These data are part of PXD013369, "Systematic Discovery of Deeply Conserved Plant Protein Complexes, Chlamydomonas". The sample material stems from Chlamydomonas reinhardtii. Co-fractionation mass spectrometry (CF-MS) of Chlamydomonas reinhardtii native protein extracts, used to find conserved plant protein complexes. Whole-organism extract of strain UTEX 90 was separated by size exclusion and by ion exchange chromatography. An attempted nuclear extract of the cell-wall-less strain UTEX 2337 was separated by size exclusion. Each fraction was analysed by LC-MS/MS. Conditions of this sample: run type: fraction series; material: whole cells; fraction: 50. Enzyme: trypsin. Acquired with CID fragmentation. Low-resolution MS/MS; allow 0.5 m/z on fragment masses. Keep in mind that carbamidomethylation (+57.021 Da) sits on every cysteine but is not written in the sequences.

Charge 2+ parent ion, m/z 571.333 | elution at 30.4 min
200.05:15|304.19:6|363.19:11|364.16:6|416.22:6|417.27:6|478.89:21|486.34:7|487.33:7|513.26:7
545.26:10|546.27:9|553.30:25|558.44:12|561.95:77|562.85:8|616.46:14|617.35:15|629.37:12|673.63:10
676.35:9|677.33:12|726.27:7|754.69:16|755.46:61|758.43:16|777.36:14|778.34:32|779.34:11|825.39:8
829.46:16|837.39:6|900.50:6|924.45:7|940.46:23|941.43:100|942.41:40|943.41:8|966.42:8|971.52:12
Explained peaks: 416.22 is y4+, 487.33 is y5+ +A, 558.44 is y6+ +A, 629.37 is y7+ +A, 758.43 is y8+ +E, 829.46 is y9+ +A, 900.50 is y10+ +A, 971.52 is y11+ +A, 486.34 is y11++, 513.26 is b6+, 726.27 is b9+ +AAA, 825.39 is b10+ +V, 924.45 is b11+ +V, 200.05 is y2-H2O+, 561.95 is parent-H2O++
Match: VAAAAEAAAVVAK (prob. 0.99)
Modifications: none
Molecular formula: C50H88N14O16
Share of listed intensity explained: 31%
Cleavages seen: 10 of 12
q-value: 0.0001
Organism: Chlamydomonas reinhardtii